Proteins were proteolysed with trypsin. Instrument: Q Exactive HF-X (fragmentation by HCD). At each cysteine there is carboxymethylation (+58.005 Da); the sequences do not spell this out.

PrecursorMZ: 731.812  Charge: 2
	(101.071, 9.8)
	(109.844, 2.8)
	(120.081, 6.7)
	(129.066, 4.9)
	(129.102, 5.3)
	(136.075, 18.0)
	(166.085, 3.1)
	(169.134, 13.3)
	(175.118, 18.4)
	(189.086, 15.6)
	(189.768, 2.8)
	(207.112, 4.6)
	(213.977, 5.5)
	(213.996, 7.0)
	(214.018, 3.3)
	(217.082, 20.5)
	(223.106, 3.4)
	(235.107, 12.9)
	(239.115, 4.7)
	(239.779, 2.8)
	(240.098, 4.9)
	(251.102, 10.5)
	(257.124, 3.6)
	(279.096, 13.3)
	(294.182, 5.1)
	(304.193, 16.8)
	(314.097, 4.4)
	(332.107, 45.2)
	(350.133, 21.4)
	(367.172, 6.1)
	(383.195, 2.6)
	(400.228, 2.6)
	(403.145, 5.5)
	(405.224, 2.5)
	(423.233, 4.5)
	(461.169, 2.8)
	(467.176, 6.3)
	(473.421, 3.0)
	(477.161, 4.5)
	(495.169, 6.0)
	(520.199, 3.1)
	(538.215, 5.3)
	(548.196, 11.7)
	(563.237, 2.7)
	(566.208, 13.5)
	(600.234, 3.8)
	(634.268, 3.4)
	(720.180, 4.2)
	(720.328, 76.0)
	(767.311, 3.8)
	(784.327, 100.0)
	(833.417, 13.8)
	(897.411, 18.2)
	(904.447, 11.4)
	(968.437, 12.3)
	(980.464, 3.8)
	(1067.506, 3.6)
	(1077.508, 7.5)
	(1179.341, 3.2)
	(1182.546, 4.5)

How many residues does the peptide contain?
Number of residues: 12.

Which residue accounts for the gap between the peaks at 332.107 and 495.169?
Measured gap 163.062 versus residue mass 163.063: a match to tyrosine (Y).

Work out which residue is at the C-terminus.
The residue is arginine (R).

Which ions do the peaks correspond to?
m/z 175.118: y_1 +R
m/z 784.327: y_6
m/z 897.411: y_7 +L
m/z 968.437: y_8 +A
m/z 217.082: b_2 +SE
m/z 332.107: b_3 +D
m/z 495.169: b_4 +Y
m/z 566.208: b_5 +A
m/z 720.328: y_6-CH4SO
m/z 833.417: y_7-CH4SO
m/z 904.447: y_8-CH4SO
m/z 1067.506: y_9-CH4SO
m/z 1182.546: y_10-CH4SO
m/z 314.097: b_3-H2O
m/z 477.161: b_4-H2O
m/z 548.196: b_5-H2O
m/z 189.086: a_2
m/z 467.176: a_4
m/z 538.215: a_5
m/z 207.112: int. YA-CO
m/z 223.106: int. SY-CO
m/z 235.107: int. YA
m/z 251.102: int. SY
m/z 279.096: int. DY
m/z 350.133: int. DYA
m/z 136.075: Imm-Y

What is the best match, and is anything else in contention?
SEDYALPSYM(ox)DR
Confidence: 99%
Competing matches: none close

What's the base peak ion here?
m/z 784.327 is labelled y_6, which refers to the last 6 residues (PSYMDR), charge 1+.

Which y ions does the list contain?
y1, y6, y7 and y8.